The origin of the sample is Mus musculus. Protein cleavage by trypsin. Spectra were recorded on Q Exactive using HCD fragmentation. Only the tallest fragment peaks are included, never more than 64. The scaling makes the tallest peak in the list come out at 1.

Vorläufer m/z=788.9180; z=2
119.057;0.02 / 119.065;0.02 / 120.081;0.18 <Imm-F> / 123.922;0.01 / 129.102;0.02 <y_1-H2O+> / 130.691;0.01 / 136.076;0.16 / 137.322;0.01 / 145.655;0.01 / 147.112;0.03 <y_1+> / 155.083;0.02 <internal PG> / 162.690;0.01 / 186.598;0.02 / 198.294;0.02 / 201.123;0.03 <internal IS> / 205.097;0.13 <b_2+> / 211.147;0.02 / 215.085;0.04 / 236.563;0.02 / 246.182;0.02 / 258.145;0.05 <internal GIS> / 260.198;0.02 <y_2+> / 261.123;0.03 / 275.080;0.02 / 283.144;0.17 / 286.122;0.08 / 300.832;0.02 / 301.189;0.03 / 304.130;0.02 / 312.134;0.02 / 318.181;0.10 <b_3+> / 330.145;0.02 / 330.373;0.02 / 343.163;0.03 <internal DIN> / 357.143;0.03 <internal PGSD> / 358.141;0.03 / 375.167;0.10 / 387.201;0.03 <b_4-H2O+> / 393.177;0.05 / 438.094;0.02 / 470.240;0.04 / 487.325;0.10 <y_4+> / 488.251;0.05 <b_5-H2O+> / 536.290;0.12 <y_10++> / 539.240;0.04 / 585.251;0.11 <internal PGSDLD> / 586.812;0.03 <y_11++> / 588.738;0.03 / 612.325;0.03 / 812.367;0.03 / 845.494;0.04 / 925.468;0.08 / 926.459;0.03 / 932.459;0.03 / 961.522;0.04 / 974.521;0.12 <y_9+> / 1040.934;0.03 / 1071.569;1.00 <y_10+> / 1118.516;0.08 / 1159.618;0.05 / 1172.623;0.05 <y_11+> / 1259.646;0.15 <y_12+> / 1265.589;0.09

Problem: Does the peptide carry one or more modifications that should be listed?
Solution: The answer is no.

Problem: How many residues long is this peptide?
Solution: 15 residues in total.

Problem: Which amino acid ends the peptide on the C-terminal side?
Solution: Residue: lysine (K).

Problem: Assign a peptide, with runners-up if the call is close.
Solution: FGISTPGSDLDINIK
Chance of being right: 0.99
Alternatives: none

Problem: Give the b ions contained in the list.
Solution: b2 and b3.

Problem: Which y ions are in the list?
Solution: y1, y2, y4, y9, y10, y11 and y12.